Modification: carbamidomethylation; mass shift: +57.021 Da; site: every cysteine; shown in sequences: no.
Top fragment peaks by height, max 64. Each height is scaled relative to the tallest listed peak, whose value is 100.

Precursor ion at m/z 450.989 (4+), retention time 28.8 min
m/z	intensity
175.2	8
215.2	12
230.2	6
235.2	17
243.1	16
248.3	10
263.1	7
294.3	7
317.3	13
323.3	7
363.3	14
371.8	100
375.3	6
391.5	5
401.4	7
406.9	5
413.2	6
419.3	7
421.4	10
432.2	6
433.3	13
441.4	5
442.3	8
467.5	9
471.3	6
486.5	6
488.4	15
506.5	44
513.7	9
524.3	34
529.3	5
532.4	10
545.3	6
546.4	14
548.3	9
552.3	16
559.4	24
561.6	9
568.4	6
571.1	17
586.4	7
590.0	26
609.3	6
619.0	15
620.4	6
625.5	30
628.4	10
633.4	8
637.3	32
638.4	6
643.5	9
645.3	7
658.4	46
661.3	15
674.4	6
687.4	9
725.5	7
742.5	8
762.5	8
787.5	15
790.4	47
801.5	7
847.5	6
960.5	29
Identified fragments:
* 175.2 = y1 +R
* 230.2 = y4^2+ +AGR
* 645.3 = y6 +GE
* 323.3 = y6^2+
* 742.5 = y7 +P
* 371.8 = y7^2+
* 421.4 = y8^2+ +V
* 506.5 = y10^2+ +IG
* 571.1 = y11^2+ +E
* 552.3 = y15^3+
* 263.1 = b2 +FD
* 419.3 = b3 +R
* 548.3 = b4 +E
* 661.3 = b5 +I
* 790.4 = b6 +E
* 960.5 = b8 +IG
* 442.3 = y4-17
* 628.4 = y6-17
* 725.5 = y7-17
* 643.5 = b5-18
* 235.2 = a2
Peptide: FDREIEIGVPGEAGRR
Probability correct: 0.99
PTMs: none
Molecular formula: C77H125N25O25
Calculated mass: 1799.9278 Da
Explained intensity: 43%
Cleavages seen: 11 of 15
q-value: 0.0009
Stretches of unproven order: I7-G8, G11-E12, A13-R15

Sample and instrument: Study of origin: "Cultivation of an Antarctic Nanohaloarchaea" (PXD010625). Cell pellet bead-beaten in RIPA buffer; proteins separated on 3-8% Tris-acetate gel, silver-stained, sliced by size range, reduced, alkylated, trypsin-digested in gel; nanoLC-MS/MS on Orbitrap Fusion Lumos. Proteolysis: trypsin. Instrument: Orbitrap Fusion Lumos. Fragments were measured at unit resolution, so match them within 0.5 m/z.